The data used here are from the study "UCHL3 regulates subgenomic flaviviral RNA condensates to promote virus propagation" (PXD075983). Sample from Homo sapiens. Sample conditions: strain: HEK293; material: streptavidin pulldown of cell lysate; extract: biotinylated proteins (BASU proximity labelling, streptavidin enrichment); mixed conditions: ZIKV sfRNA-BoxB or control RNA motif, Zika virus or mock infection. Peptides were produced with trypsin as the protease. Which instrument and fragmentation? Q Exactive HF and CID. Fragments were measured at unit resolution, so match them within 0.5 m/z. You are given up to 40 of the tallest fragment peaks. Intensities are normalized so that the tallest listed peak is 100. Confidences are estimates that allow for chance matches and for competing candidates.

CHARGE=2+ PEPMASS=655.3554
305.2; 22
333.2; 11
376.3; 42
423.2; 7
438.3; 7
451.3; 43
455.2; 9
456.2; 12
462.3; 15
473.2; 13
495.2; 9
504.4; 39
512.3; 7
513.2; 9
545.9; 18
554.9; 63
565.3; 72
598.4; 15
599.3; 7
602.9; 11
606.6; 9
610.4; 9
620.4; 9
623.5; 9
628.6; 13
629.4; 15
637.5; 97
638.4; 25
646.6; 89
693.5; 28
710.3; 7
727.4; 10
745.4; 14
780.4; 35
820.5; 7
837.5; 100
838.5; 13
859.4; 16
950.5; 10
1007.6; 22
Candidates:
  NSTGLGSQNK[TMTpro] (99%)
Formula: C47[13C]7H93N15[15N]2O20 | Calculated mass: 1308.6958 Da | Precursor mass error: +0.3 ppm | Intensity explained: 67% | Bond coverage: 9 of 9 | Observed mass: 1308.696 Da
Ions assigned: 451.3 = y1; 455.2 = b5-H2O; 456.2 = b5-NH3; 473.2 = b5; 504.4 = y7 2+; 512.3 = b6-H2O; 513.2 = b6-NH3; 545.9 = y8-H2O 2+; 554.9 = y8 2+; 565.3 = y2; 598.4 = y9 2+; 646.6 = p-H2O 2+; 693.5 = y3; 727.4 = b8-H2O; 745.4 = b8; 780.4 = y4; 820.5 = y5-NH3; 837.5 = y5; 838.5 = y5 isotope; 859.4 = b9; 950.5 = y6; 1007.6 = y7